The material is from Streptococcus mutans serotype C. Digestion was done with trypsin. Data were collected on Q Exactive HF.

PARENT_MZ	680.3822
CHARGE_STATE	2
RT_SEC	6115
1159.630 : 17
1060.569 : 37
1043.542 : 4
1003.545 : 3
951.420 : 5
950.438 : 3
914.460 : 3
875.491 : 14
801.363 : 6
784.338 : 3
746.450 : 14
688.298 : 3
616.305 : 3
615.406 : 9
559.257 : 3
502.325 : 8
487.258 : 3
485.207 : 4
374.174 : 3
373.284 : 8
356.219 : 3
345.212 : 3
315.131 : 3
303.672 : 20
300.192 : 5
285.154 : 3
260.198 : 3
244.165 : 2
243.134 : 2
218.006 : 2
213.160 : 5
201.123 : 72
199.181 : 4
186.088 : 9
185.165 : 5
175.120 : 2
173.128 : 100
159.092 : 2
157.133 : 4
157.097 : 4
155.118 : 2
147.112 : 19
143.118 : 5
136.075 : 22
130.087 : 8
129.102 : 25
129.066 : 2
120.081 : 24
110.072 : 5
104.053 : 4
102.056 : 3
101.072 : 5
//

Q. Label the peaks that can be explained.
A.
| m/z | ion |
|---|---|
| 147.112 | y1 |
| 260.198 | y2 |
| 373.284 | y3 |
| 502.325 | y4 |
| 615.406 | y5 |
| 746.450 | y6 |
| 875.491 | y7 |
| 1003.545 | y8 |
| 1060.569 | y9 |
| 1159.630 | y10 |
| 201.123 | b2 |
| 300.192 | b3 |
| 129.102 | y1-H2O |
| 130.087 | y1-NH3 |
| 1043.542 | y9-NH3 |
| 173.128 | a2 |
| 157.097 | internal VG |
| 185.165 | internal LV-CO |
| 186.088 | internal GQ |
| 213.160 | internal LV |
| 243.134 | internal LE |
| 285.154 | internal VGQ |
| 315.131 | internal GQE |
| 356.219 | internal LEL |
| 374.174 | internal EML |
| 487.258 | internal MLEL |
| 101.072 | immonium Q |
| 102.056 | immonium E |
| 104.053 | immonium M |

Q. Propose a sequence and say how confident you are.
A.
  SLVGQEMLELIK (0.99)

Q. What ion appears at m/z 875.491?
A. m/z 875.491 is labelled y7, which refers to the last 7 residues (EMLELIK), charge 1+.